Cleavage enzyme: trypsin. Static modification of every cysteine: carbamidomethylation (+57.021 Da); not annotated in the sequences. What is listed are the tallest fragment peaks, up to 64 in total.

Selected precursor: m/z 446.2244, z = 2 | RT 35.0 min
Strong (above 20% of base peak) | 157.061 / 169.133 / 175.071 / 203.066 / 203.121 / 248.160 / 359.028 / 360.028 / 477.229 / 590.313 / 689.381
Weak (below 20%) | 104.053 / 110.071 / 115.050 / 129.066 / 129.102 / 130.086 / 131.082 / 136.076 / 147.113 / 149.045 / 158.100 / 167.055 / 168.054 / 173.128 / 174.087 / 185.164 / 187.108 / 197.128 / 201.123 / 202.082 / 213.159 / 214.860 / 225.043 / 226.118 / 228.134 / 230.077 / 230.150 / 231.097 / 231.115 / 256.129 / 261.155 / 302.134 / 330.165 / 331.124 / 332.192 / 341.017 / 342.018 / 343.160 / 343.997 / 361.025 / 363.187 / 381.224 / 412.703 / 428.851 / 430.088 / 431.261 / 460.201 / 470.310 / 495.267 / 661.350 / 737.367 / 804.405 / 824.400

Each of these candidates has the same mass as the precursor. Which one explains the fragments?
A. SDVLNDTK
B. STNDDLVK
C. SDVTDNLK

SDVLNDTK, option A. For the b and y ions, the match counts are 9 for A, 2 for B and 6 for C.

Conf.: 0.99
Peak assignments:
y1	147.113
y2	248.160
y3	363.187
y4	477.229
y5	590.313
y6	689.381
y7	804.405
b2	203.066
b3	302.134
y1-H2O	129.102
y1-NH3	130.086
y2-H2O	230.150
y4-NH3	460.201
a2	175.071
internal NDT	331.124
internal LND	343.160